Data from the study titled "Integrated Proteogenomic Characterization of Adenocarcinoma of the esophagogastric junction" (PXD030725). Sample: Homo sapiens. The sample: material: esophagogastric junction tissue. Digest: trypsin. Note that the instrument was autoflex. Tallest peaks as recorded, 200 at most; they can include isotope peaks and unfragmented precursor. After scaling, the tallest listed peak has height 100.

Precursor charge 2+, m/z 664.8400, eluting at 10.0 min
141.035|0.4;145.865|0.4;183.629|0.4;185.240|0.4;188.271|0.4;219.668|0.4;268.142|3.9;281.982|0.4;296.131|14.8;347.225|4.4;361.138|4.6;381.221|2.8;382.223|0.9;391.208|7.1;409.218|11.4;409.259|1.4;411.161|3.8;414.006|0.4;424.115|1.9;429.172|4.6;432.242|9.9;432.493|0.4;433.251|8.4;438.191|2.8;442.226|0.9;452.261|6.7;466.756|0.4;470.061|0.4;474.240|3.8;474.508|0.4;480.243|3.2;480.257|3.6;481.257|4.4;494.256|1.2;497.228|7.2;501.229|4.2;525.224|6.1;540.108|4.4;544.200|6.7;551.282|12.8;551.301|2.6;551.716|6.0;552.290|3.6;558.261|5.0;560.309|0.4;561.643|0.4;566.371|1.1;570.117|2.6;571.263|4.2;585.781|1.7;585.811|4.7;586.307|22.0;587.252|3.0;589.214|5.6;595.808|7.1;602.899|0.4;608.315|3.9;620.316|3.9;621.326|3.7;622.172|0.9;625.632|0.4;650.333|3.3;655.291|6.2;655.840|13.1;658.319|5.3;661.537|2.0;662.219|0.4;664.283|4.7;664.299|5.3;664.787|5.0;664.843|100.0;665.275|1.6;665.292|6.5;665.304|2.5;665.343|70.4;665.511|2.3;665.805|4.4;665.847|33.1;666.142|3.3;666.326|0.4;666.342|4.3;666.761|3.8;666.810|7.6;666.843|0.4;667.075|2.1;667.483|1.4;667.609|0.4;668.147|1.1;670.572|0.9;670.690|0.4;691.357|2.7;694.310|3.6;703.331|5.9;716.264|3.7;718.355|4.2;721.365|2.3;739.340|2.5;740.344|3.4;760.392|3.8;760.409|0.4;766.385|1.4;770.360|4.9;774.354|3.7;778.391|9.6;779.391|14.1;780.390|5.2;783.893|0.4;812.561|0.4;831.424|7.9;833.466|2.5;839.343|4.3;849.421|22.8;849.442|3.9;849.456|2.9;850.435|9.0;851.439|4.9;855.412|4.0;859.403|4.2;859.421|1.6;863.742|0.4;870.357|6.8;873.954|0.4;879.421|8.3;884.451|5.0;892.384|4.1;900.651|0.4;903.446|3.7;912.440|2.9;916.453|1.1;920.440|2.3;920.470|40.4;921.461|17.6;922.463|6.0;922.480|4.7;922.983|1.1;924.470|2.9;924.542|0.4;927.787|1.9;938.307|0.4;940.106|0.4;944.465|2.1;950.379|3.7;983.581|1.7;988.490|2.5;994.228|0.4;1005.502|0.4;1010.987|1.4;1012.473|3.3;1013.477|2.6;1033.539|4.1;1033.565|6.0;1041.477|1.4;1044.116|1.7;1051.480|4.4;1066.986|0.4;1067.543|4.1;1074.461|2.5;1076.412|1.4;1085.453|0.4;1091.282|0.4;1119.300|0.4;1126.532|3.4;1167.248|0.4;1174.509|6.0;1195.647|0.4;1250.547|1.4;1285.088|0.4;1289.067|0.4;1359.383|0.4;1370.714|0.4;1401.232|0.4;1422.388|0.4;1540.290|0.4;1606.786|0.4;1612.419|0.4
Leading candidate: TGHIAAGTSTN[+0.9840]GIK 0.95
Modified residues: deamidation on N11 | Elemental formula: C55H93N17O21 | Calculated monoisotopic mass: 1327.6732 Da | Intensity explained: 37% | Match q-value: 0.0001 | From protein: N(4)-(beta-N-acetylglucosaminyl)-L-asparaginase (AGA, P20933) | Taxon: Homo sapiens | Precursor neutral mass: 1327.665 Da | Stretches of unproven order: T1-G2, S9-T10, G12-K14
Identified fragments: 268.142: a3+, 296.131: b3+, 361.138: internal-STN[+0.9840]G, 381.221: a4+, 382.223: a4+ isotope, 391.208: b4-H2O+, 409.218: b4+, 432.242: y4+, 452.261: a5+, 480.257: b5+, 551.301: b6+, 585.811: y12++, 608.315: b7+, 620.316: y6+, 655.840: precursor-H2O++, 664.843: precursor++, 691.357: b8-H2O+, 721.365: y7+, 760.392: y8-H2O+, 778.391: y8+, 831.424: y9-H2O+, 849.421: y9+, 879.421: b10-H2O+, 903.446: y10-NH3+, 920.470: y10+, 1012.473: b11+, 1013.477: b11+ isotope, 1033.565: y11+, 1051.480: b12-H2O+